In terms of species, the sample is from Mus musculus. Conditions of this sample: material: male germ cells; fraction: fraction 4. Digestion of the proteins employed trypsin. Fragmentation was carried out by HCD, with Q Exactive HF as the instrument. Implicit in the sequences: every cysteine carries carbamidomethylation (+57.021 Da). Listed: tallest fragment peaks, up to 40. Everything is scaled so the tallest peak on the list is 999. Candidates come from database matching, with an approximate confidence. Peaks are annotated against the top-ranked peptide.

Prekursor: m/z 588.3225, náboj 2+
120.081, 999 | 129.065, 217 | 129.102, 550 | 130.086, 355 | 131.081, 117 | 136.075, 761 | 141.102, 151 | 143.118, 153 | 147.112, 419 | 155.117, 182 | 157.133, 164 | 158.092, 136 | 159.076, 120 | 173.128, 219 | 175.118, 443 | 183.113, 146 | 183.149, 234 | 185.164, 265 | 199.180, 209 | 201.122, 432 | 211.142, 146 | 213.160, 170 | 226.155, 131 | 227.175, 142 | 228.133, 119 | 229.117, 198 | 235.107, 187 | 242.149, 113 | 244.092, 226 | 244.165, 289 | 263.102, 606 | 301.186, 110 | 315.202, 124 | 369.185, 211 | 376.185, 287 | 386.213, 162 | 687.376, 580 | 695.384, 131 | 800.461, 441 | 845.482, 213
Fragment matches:
175.118  y1
386.213  y3
687.376  y6
800.461  y7
263.102  b2
376.185  b3
158.092  y1-17
369.185  y3-17
235.107  a2
120.081  immonium F
First choice: FDILVTTPNR [firm, 99%]
Mods: none | Elemental formula: C53H86N14O16 | Precursor error: -3.5 ppm | Share of listed intensity explained: 37% | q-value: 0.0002 | Protein match: Probable ATP-dependent RNA helicase DDX52 (Ddx52, Q8K301) | Residues: 287-296 | Organism: Mus musculus | Neutral mass: 1174.630 Da